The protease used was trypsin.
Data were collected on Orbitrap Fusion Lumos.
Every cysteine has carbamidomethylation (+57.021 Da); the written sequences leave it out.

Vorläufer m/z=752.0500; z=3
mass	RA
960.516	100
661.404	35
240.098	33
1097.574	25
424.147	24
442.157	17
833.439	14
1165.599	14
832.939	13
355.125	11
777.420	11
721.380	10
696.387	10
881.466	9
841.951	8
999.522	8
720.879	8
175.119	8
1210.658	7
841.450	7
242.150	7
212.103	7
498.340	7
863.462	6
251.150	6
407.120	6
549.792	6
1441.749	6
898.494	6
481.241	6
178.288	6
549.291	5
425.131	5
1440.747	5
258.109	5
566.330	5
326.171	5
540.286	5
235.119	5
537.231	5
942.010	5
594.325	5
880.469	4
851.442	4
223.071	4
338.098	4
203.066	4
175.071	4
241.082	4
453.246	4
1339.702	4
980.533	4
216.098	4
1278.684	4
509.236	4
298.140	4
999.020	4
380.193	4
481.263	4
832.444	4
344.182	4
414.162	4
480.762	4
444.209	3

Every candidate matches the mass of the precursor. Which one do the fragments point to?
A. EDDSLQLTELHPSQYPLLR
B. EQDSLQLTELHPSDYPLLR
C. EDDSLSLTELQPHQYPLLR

Option B.

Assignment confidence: 99%
Peak labels: int DS-CO 175.071, y(1) 175.119, int DS 203.066, int HP 235.119, b(2)-H2O 240.098, b(2)-NH3 241.082, int LQ 242.150, int LH 251.150, b(2) 258.109, int LTE-H2O 326.171, int LTE 344.182, b(3)-H2O 355.125, int ELH 380.193, b(4)-H2O 442.157, int QDSL 444.209, y(8)^2 480.762, int TELH 481.241, y(8)^2 iso1 481.263, y(4) 498.340, y(9)-H2O^2 540.286, y(9)^2 549.291, y(9)^2 iso1 549.792, y(5) 661.404, y(12)^2 720.879, y(12)^2 iso1 721.380, y(13)^2 777.420, y(14)-H2O^2 832.444, y(14)-NH3^2 832.939, y(14)-NH3^2 iso1 833.439, y(14)^2 841.450, y(14)^2 iso1 841.951, y(7) 863.462, y(8) 960.516, y(17)^2 999.020, y(17)^2 iso1 999.522, y(9) 1097.574, y(10) 1210.658, y(11) 1339.702, y(12) 1440.747, y(12) iso1 1441.749